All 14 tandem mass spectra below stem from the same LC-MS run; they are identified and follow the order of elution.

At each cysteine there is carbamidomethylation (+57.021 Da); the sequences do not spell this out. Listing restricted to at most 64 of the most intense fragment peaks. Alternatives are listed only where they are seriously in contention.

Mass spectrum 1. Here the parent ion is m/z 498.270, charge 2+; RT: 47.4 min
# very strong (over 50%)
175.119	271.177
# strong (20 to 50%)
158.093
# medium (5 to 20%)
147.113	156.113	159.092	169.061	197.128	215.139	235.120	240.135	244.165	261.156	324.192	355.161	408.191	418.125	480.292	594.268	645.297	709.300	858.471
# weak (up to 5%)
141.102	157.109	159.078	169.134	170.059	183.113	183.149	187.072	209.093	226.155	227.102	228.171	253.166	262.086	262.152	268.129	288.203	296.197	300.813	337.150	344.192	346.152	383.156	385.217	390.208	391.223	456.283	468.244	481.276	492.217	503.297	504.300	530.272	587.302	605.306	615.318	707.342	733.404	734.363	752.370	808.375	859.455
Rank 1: HPEQIFPK, 90%
Interpreted peaks:
y1: 147.113
y2: 244.165
y7: 858.471
b2: 235.120
b4: 492.217
b5: 605.306
b6: 752.370
y2-18: 226.155
b3-18: 346.152
b5-18: 587.302
b6-18: 734.363

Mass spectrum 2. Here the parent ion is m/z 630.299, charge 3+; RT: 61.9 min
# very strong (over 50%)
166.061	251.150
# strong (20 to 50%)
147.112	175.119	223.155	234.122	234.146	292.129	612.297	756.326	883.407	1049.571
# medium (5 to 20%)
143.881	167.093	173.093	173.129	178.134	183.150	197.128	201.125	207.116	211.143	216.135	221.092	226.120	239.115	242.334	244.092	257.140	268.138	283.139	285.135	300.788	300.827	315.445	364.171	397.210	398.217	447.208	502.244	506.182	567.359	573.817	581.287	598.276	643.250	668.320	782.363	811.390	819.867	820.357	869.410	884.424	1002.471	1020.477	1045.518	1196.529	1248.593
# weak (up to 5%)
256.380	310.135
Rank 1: IHFDQDLHTNSPSYSK, 99%
Interpreted peaks:
y1: 147.112
y2: 234.146
y3: 397.210
y5: 581.287
y6: 668.320
y7: 782.363
y8: 883.407
y9: 1020.477
y11: 1248.593
y14^2+: 819.867
b2: 251.150
b3: 398.217
b6: 756.326
b7: 869.410
y2-18: 216.135
y9-18: 1002.471
a2: 223.155
internal HT: 239.115
internal DQ: 244.092
internal HF-28: 257.140
internal HF: 285.135
internal FDQD: 506.182

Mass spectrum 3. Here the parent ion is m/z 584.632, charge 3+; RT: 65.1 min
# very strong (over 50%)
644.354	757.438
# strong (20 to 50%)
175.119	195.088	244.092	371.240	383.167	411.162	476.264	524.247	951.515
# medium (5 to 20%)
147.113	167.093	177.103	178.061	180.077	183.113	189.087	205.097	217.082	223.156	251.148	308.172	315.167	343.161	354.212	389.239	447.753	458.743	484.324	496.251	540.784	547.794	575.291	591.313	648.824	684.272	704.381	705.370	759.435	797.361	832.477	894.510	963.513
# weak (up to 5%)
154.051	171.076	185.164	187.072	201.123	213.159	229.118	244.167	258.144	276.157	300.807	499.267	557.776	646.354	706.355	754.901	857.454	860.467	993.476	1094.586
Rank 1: GGEVLDSPHDDIKLEK, 90%
Interpreted peaks:
y1: 147.113
y2: 276.157
y3: 389.239
y7: 860.467
y8^2+: 499.267
y9: 1094.586
y9^2+: 547.794
y10^2+: 591.313
y11^2+: 648.824
y12^2+: 705.370
y13^2+: 754.901
b3: 244.092
b4: 343.161
y2-18: 258.144
a4: 315.167
Likely interfering peptide: SEGHLCLPVR [z=2] - y1 175.119, b2 217.082, y3 371.240, b4 411.162, y4 484.324, b5 524.247, y5 644.354, b6 684.272, y6 757.438, b7 797.361, y8 951.515, b9 993.476

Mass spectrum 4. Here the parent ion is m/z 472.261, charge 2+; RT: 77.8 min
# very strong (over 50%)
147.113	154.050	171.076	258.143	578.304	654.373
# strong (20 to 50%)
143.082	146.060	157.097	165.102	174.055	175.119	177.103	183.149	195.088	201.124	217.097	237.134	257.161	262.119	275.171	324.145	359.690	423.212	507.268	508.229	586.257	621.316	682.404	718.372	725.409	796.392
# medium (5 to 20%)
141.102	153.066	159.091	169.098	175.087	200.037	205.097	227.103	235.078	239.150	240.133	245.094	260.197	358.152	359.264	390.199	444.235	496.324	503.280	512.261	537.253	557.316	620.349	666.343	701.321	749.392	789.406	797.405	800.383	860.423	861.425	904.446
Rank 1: FNWHVIK, 90%
Interpreted peaks:
y1: 147.113
y2: 260.197
y3: 359.264
y4: 496.324
y5: 682.404
b2: 262.119
b6: 797.405
b2-17: 245.094
b6-18^2+: 390.199
Imm-W: 159.091

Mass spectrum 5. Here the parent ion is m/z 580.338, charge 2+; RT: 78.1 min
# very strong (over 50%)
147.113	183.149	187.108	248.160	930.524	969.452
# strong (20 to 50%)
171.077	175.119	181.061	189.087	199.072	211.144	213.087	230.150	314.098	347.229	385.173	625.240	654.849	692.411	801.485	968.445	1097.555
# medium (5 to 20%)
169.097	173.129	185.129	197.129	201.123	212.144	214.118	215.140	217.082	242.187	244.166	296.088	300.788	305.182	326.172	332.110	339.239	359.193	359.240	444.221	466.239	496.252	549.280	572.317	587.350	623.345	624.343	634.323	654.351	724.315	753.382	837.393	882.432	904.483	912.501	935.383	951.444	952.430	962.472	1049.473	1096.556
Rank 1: TKETLLDAIR, 99%
Interpreted peaks:
y1: 175.119
y3: 359.240
y5: 587.350
y7: 801.485
y8: 930.524
b2: 230.150
b3: 359.193

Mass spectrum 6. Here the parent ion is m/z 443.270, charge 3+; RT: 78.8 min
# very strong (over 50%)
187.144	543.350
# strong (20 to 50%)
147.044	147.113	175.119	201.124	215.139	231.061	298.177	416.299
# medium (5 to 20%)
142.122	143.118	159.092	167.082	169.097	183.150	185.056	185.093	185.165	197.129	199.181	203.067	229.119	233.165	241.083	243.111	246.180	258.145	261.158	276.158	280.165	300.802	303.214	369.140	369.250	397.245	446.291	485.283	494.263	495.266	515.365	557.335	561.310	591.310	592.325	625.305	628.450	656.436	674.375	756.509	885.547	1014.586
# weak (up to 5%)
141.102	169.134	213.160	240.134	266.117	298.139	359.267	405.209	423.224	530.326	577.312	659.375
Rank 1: TIVEEQLVLKR, 99%
Interpreted peaks:
y1: 175.119
y2: 303.214
y3: 416.299
y4: 515.365
y5: 628.450
y6: 756.509
y7: 885.547
y8: 1014.586
y9^2+: 557.335
b2: 215.139
b2-18: 197.129
a2: 187.144

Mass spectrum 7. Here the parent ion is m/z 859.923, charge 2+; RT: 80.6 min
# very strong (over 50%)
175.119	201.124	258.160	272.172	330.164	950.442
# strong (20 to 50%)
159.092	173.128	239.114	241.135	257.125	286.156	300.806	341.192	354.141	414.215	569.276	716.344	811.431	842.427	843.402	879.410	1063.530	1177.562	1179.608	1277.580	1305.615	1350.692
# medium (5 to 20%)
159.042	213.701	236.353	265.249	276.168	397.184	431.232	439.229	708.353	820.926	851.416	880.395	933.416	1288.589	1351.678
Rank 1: WVQQNIAYFGGNHGK, 99%
Interpreted peaks:
y3: 341.192
y6: 569.276
y7: 716.344
y8: 879.410
y9: 950.442
y10: 1063.530
y11: 1177.562
y12: 1305.615
b2: 286.156
b3: 414.215
y9-17: 933.416
y12-17: 1288.589
b3-17: 397.184
a2: 258.160
p-17^2+: 851.416
internal QQ: 257.125
Imm-W: 159.092

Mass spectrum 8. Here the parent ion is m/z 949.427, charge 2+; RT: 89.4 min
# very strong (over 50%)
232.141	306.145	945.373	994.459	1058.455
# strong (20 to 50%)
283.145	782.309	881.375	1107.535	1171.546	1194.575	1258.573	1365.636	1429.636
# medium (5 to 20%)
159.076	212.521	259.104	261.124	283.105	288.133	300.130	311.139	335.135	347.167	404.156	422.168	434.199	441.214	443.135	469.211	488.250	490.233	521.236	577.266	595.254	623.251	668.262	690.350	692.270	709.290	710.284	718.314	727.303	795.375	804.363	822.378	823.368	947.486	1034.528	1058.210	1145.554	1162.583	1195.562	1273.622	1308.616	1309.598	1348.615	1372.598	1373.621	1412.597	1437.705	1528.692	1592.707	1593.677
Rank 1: SAFYGNSIIYNM[Oxidation]SSDGR, 99%
Interpreted peaks:
y2: 232.141
y3: 347.167
y4: 434.199
y5: 521.236
y6: 668.262
y7: 782.309
y8: 945.373
y9: 1058.455
y10: 1171.546
y11: 1258.573
y13: 1429.636
y14: 1592.707
b2: 159.076
b3: 306.145
b4: 469.211
b7: 727.303
y7-64: 718.314
y8-64: 881.375
y9-64: 994.459
y10-64: 1107.535
y10-18^2+: 577.266
y11-64: 1194.575
y12-64: 1308.616
y13-64: 1365.636
y13-17: 1412.597
y14-64: 1528.692
b3-18: 288.133
b6-17: 623.251
b7-18: 709.290
b7-17: 710.284
b8-18: 822.378
b8-17: 823.368
a4: 441.214
internal GNS: 259.104
internal FY-28: 283.145
internal FY: 311.139
internal YGN: 335.135
internal YGNS: 422.168

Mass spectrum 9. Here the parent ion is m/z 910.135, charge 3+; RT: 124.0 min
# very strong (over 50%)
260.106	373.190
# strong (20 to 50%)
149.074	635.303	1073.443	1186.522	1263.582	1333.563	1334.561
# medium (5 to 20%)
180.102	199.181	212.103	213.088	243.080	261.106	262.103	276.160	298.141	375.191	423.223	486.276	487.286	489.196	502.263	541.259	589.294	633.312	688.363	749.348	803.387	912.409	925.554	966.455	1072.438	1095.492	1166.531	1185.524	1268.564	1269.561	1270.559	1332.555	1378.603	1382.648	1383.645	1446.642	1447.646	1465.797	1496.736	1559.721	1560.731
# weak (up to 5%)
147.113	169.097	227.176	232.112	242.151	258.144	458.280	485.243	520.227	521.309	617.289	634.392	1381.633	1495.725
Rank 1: YKPAPLAALPNTLDPAEYDVSPETR, 90%
Interpreted peaks:
y4: 502.263
y5: 589.294
y6: 688.363
y7: 803.387
y8: 966.455
y9: 1095.492
y10: 1166.531
y11: 1263.582
y12: 1378.603
b9: 925.554
b14: 1465.797
Likely interfering peptide: MQLIM[Oxidation]LCYNPDFEK [z=2] - y1 147.113, b2 260.106, b3 373.190, y3 423.223, b4 486.276, b5 633.312, y5 635.303, y6 749.348, y7 912.409, y8 1072.438, y9 1185.524, y10 1332.555

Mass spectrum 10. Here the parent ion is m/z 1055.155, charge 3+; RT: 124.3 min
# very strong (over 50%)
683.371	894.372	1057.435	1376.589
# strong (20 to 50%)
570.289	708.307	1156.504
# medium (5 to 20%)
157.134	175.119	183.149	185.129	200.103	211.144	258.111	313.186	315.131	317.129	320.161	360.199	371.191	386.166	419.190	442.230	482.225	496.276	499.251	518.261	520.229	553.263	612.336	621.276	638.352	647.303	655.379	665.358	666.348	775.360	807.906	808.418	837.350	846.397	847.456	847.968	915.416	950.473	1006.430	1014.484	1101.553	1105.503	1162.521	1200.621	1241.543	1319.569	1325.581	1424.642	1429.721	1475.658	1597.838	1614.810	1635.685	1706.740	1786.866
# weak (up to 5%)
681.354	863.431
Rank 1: ALADAQIPYSAVEQACVGYVYGESTCGQR, 99%
Interpreted peaks:
y1: 175.119
y3: 360.199
y4: 520.229
y5: 621.276
y6: 708.307
y7: 837.350
y8: 894.372
y9: 1057.435
y10: 1156.504
y11: 1319.569
y12: 1376.589
y13: 1475.658
y14: 1635.685
b2: 185.129
b4: 371.191
b5: 442.230
b6: 570.289
b7: 683.371
b11: 1101.553
b12: 1200.621
b6-17: 553.263
b7-18: 665.358
b7-17: 666.348
a2: 157.134
a7: 655.379
internal IP-28: 183.149
internal AQ: 200.103
internal IP: 211.144
internal AQI: 313.186
internal DAQ: 315.131
internal CVG: 317.129
internal VGY: 320.161
internal ADAQ: 386.166
internal PYSA: 419.190
internal PYSAV: 518.261
internal PYSAVE: 647.303

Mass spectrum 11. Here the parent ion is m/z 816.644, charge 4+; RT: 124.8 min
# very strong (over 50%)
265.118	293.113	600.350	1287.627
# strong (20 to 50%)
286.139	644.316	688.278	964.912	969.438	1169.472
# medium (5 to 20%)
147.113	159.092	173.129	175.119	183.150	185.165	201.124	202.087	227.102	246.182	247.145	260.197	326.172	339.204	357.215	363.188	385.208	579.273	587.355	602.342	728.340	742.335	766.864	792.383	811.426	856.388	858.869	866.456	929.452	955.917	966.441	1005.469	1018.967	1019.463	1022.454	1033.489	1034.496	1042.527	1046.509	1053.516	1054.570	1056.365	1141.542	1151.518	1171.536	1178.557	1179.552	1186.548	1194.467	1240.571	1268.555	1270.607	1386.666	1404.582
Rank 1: YEADEWDREPLQVFVVPHSHNDPGWLK, 90%
Interpreted peaks:
y1: 147.113
y2: 260.197
y5: 600.350
y9: 1053.516
y11: 1287.627
y11^2+: 644.316
y15^2+: 866.456
b2: 293.113
b9: 1194.467
y11-17: 1270.607
a2: 265.118
internal PLQ: 339.204
internal PHSHND: 688.278
Imm-W: 159.092

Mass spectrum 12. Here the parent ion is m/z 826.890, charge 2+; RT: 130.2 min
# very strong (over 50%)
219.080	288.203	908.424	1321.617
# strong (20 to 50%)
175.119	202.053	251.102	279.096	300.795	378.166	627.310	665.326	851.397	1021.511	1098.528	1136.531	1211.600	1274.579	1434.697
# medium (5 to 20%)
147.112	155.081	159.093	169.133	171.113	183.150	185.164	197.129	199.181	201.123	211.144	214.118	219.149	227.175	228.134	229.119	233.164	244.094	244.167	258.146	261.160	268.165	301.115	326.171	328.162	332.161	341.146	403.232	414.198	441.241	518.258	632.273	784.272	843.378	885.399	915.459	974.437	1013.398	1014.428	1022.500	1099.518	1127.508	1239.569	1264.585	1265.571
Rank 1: AM[Oxidation]LGQDIGWFDDLR, 99%
Interpreted peaks:
y1: 175.119
y2: 288.203
y3: 403.232
y4: 518.258
y5: 665.326
y6: 851.397
y7: 908.424
y8: 1021.511
y9: 1136.531
y10: 1264.585
y11: 1321.617
y12: 1434.697
b2: 219.080
b3: 332.161
b6: 632.273
b2-64: 155.081
b3-64: 268.165
internal LG: 171.113
internal DI-28: 201.123
internal DI: 229.119
internal QD: 244.094
internal GQD: 301.115
internal LGQD: 414.198
Imm-W: 159.093

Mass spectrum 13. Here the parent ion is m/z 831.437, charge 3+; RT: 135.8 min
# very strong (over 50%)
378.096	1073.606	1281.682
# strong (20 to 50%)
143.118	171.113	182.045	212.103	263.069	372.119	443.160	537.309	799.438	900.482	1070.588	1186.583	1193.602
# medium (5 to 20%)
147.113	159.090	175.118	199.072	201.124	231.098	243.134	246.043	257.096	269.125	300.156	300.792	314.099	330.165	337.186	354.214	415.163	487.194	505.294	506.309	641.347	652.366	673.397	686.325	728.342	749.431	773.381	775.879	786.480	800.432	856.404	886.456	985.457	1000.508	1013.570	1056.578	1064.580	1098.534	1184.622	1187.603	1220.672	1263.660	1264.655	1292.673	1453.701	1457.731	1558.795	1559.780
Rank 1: GIEAGAEDLEILPNGLTFFSTGLK, 99%
Interpreted peaks:
y1: 147.113
y5: 505.294
y6: 652.366
y7: 799.438
y8: 900.482
y9: 1013.570
y10: 1070.588
y11: 1184.622
y12: 1281.682
y12^2+: 641.347
b2: 171.113
b3: 300.156
b9: 856.404
b10: 985.457
b11: 1098.534
y4-17^2+: 201.124
y12-18: 1263.660
y12-17: 1264.655
b12-18: 1193.602
a2: 143.118
internal PNG: 269.125

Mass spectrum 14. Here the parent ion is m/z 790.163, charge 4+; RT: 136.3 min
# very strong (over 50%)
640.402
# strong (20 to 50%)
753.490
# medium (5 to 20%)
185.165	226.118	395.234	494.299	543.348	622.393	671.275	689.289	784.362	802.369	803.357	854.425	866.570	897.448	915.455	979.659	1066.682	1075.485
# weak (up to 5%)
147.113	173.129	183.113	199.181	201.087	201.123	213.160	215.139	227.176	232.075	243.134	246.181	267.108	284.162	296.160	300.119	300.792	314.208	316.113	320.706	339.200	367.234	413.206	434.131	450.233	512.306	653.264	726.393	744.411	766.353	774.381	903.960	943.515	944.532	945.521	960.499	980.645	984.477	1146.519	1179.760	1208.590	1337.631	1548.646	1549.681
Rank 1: EHTFSSLLCASDAELSETLSLLLPPTVVK, 99%
Interpreted peaks:
y1: 147.113
y2: 246.181
y3^2+: 173.129
y5: 543.348
y6: 640.402
y6^2+: 320.706
y7: 753.490
y8: 866.570
y9: 979.659
y10: 1066.682
y11: 1179.760
b2: 267.108
b6: 689.289
b7: 802.369
b8: 915.455
b9: 1075.485
b10: 1146.519
b14: 1548.646
y4-17^2+: 215.139
y6-18: 622.393
b6-18: 671.275
b7-18: 784.362
b8-18: 897.448
a7: 774.381
internal SL-18: 183.113
internal LL-28: 199.181
internal AE: 201.087
internal SL: 201.123
internal LL: 227.176
internal CA: 232.075
internal EL: 243.134
internal PPT: 296.160
internal SLL: 314.208
internal DAE: 316.113
internal CASD: 434.131
internal PPTVV: 494.299

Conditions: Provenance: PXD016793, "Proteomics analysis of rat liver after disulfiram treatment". Biological source: Rattus norvegicus. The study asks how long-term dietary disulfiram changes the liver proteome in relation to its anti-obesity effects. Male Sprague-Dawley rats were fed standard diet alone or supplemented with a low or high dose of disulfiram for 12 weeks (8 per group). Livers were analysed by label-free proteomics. The digestion used trypsin. Instrument: Q Exactive; fragmentation: HCD.